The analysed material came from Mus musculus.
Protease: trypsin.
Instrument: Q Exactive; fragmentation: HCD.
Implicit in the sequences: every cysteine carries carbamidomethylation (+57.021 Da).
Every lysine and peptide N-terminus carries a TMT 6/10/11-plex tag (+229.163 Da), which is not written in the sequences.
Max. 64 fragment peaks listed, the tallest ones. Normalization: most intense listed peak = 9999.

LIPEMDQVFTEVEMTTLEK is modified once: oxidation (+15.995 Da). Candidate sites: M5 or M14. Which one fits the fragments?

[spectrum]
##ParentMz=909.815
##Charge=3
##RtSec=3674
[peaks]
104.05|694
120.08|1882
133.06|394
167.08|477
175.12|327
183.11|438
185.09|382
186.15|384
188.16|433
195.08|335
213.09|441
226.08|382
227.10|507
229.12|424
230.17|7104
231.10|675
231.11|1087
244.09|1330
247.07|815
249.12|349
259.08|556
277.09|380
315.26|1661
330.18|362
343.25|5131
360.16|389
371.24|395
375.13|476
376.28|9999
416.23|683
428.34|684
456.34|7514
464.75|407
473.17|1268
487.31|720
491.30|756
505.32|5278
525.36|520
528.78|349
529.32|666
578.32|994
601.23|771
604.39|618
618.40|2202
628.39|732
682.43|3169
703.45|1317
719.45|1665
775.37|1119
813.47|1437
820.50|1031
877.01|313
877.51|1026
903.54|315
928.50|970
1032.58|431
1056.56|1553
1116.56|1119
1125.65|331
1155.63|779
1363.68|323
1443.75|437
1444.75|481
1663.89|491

The fragment evidence, b5 at 813.47, b6 at 928.50 and b7 at 1056.56, agrees with M14 but not with M5. The modification resides on M14; written in full, LIPEMDQVFTEVEM[Oxidation]TTLEK.

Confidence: 0.99
Ions assigned: {"376.28": "y1", "456.34": "b2", "230.17": "whole tag", "505.32": "y2", "343.25": "b1", "682.43": "b4", "618.40": "y3", "120.08": "imm. F", "719.45": "y4", "315.26": "a1", "1056.56": "b7", "813.47": "b5", "244.09": "internal-DQ", "473.17": "internal-PEMD", "231.11": "internal-FT-18", "820.50": "y5", "928.50": "b6", "247.07": "internal-MD", "1155.63": "b8", "601.23": "internal-PEMDQ", "487.31": "y2-18", "104.05": "imm. M", "428.34": "a2", "231.10": "internal-TE", "259.08": "internal-EM[Oxidation]-18", "227.10": "internal-PE", "375.13": "internal-MDQ", "213.09": "internal-TE-18", "1032.58": "y7-64", "229.12": "internal-EV", "277.09": "internal-EM[Oxidation]", "249.12": "internal-FT", "903.54": "y6-64"}